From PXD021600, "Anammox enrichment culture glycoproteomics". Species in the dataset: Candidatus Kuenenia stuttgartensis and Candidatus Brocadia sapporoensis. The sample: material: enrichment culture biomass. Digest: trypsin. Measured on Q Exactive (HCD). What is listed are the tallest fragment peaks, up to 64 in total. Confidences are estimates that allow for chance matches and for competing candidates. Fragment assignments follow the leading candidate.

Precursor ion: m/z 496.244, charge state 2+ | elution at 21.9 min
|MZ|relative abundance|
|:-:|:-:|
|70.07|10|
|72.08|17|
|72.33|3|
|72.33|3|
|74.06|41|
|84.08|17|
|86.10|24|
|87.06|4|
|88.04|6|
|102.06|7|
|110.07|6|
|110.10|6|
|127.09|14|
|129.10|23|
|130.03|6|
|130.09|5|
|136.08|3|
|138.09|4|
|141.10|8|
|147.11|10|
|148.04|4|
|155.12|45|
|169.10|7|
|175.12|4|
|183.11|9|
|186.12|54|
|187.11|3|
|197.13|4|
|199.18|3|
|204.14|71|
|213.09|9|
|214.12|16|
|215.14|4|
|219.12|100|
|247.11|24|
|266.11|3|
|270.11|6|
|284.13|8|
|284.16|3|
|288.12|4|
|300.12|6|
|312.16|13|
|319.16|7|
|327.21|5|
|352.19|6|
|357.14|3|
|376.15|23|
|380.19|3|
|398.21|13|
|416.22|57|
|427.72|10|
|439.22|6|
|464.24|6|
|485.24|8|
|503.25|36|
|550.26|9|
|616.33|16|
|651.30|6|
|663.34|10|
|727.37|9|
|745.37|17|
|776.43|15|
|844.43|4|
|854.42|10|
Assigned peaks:
ion	m/z
imm. P	70.07
imm. V	72.08
imm. K-NH3	84.08
imm. L/I	86.10
imm. D	88.04
imm. E	102.06
y1-H2O+	129.10
y1-NH3+	130.09
y1+	147.11
b2-CH4SO+	183.11
y2-H2O+	186.12
y2-NH3+	187.11
y2+	204.14
internal PD	213.09
a2+	219.12
b2+	247.11
internal PDG	270.11
internal SPD	300.12
b3-CH4SO+	312.16
y3+	319.16
internal SPDG	357.14
b3+	376.15
y4-H2O+	398.21
y4+	416.22
p-CH4SO++	464.24
y5-H2O+	485.24
y5+	503.25
y6+	616.33
y7-H2O+	727.37
y7+	745.37
Plausible peptides: {"M(+15.99)VEISPDGK": "99%"}
Modified residues: oxidation on M1
Calculated monoisotopic mass: 990.4692 Da
Cleavages seen: 7 of 8
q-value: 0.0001
Precursor neutral mass: 990.473 Da
Order not fixed by the main ion series: M1-V2
Further peaks fit a co-eluting peptide: NVLINSSSR (2+), giving y1+ 175.12, b2+ 214.12, b3+ 327.21, y5+ 550.26, y6+ 663.34, y7+ 776.43